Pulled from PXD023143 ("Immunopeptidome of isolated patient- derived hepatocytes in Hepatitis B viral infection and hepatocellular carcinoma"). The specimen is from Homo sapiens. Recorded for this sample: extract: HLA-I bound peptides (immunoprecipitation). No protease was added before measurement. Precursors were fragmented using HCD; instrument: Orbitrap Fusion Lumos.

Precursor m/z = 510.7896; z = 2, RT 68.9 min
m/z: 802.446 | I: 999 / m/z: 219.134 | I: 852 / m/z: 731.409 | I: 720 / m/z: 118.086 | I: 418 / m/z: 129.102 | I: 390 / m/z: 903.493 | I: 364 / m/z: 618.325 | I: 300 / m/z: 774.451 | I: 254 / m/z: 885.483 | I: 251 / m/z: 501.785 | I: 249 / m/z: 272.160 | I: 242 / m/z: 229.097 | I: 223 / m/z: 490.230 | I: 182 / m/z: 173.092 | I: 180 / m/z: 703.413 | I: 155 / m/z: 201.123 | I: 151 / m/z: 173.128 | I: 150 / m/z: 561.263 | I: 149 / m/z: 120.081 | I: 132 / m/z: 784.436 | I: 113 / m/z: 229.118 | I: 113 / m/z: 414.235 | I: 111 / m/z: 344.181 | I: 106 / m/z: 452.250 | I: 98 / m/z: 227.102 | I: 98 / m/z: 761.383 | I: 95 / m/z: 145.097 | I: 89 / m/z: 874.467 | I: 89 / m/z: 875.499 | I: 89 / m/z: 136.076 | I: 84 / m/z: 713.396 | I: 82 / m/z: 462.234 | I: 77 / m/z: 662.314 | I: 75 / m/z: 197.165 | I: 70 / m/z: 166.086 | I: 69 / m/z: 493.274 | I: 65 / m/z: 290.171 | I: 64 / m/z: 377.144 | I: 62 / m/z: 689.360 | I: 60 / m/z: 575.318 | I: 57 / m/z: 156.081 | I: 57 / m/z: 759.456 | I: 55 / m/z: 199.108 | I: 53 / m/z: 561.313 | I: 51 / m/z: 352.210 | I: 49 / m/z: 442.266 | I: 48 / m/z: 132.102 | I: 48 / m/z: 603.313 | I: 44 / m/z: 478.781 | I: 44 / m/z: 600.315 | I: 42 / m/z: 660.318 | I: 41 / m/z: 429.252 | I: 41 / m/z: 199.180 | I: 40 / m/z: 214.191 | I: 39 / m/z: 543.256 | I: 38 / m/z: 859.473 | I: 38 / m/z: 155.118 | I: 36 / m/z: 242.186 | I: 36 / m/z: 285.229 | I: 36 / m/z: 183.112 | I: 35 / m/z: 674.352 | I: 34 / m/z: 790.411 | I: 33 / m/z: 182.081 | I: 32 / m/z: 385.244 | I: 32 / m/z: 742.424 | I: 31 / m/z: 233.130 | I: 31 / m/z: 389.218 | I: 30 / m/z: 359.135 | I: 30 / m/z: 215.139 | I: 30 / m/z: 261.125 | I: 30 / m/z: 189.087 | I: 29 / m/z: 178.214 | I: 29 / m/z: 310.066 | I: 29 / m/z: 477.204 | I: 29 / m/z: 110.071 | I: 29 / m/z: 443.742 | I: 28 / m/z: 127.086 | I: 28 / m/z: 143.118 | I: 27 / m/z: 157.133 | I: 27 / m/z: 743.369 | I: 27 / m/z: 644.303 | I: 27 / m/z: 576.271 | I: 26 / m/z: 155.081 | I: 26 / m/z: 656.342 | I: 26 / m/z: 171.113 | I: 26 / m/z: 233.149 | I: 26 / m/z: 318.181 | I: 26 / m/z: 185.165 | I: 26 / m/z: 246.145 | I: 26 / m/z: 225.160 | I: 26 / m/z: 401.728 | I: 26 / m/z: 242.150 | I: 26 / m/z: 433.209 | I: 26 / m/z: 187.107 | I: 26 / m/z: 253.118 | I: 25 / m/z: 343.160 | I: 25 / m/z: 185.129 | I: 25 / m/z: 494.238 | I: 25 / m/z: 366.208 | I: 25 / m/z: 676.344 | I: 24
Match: KIGDFGLATV, probability 75%; else KLGDFGLATV, probability 25%
The sequence fits with Ile and with Leu.
Precursor neutral mass: 1019.565 Da
Assigned peaks, taking the likeliest candidate: y1 118.086, imm. F 120.081, int IG-CO 143.118, int AT-CO 145.097, int AT-H2O 155.081, int LA-CO 157.133, int IG 171.113, int AT 173.092, int LA 185.129, y2-H2O 201.123, a2 214.191, y2 219.134, b2-NH3 225.160, int GLA 242.150, b2 242.186, y3-H2O 272.160, y3 290.171, int FGL 318.181, b7 2+ 366.208, int GDFG 377.144, y4-H2O 385.244, int FGLA 389.218, b8 2+ 401.728, b4 414.235, int IGDF 433.209, y5-H2O 442.266, b9 2+ 452.250, precursor-H2O 2+ 501.785, b6-H2O 600.315, b6 618.325, a7 703.413, b7-H2O 713.396, b7 731.409, y8-H2O 761.383, a8 774.451, b8-H2O 784.436, b8 802.446, y9-H2O 874.467, a9 875.499, b9-H2O 885.483, b9 903.493